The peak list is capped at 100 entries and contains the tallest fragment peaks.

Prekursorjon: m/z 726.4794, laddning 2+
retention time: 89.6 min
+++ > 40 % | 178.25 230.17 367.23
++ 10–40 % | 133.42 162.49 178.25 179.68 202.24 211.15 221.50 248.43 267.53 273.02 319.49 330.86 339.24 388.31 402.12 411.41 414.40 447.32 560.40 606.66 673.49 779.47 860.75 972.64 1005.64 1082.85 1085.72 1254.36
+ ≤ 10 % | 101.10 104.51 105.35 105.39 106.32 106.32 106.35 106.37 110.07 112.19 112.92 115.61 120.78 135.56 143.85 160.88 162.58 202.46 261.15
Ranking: {"[TMT6plex]-HIGELLLAK[TMT6plex]": "99%"}
PTMs: a TMT 6/10/11-plex tag on the N-terminus and a TMT 6/10/11-plex tag on K9
Mass error: +11.4 ppm
Explained intensity: 38%
From protein: CO-methylating acetyl-CoA synthase (Dhaf_2797, B8FXA2)
Order taken from the database: G3-L5, A8-K9
Peak identities: 110.07: imm. H; 230.17: cleaved tag; 339.24: a1+; 367.23: b1+; 447.32: y2+; 560.40: y3+; 673.49: y4+; 779.47: b5+; 972.64: y7+; 1005.64: b7+; 1085.72: y8+

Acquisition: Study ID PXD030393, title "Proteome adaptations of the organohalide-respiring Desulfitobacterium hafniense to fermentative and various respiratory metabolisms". The sample material stems from Desulfitobacterium hafniense DCB-2. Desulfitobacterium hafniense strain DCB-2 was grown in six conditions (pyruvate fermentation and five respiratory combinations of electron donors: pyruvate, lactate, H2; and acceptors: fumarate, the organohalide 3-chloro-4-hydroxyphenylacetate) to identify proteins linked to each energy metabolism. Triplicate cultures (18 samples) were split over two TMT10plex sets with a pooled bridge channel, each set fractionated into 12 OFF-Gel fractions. Experimental condition: strain: DCB-2; material: cells; extract: OFF-Gel peptide fraction; fraction: 10. Proteins were cut into peptides with trypsin. Tandem mass spectra were obtained on Orbitrap Fusion Lumos by means of HCD fragmentation.